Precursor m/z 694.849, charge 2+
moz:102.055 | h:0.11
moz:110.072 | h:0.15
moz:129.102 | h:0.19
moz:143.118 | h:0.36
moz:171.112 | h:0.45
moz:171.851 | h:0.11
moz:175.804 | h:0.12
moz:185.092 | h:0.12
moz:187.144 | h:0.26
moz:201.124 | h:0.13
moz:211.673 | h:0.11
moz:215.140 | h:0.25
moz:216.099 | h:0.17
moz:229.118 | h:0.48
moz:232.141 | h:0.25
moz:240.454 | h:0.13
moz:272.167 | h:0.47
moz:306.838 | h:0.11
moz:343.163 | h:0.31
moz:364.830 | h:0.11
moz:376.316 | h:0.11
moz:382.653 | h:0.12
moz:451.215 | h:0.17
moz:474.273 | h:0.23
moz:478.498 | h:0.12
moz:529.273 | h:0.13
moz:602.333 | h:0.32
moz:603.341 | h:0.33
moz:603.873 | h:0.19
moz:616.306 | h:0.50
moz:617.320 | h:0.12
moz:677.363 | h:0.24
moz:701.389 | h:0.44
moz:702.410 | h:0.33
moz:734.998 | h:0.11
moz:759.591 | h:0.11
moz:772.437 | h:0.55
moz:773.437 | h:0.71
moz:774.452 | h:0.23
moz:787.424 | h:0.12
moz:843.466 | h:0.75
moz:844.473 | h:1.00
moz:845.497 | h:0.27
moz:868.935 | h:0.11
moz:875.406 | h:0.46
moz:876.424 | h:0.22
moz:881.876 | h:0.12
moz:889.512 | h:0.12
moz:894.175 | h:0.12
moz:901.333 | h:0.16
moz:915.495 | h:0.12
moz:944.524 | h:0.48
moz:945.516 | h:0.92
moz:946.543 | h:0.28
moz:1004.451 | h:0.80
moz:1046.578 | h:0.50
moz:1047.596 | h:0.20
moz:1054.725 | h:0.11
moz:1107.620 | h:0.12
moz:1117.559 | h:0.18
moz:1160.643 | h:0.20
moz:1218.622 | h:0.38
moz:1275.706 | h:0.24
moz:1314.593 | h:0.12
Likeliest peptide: LDNTTAAVQELGR at M+1
Est. probability: 70%
Could also be: LDN[+0.9840]TTAAVQELGR (20%)
Source protein: Early endosome antigen 1 (EEA1, Q15075); Location: 1320-1332; Species: Homo sapiens; Precursor neutral mass: 1387.683 Da (M+1 peak)
Fragment ions (best match):
102.055  immonium E
201.124  a(2)
229.118  b(2)
232.141  y(2)
343.163  b(3)
474.273  y(4)
602.333  y(5)
603.341  y(5) iso1
616.306  b(6)
701.389  y(6)
772.437  y(7)
773.437  y(7) iso1
843.466  y(8)
844.473  y(8) iso1
944.524  y(9)

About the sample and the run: Biological source: Homo sapiens. Enzymatic digestion was performed using trypsin. How were the ions fragmented? By HCD.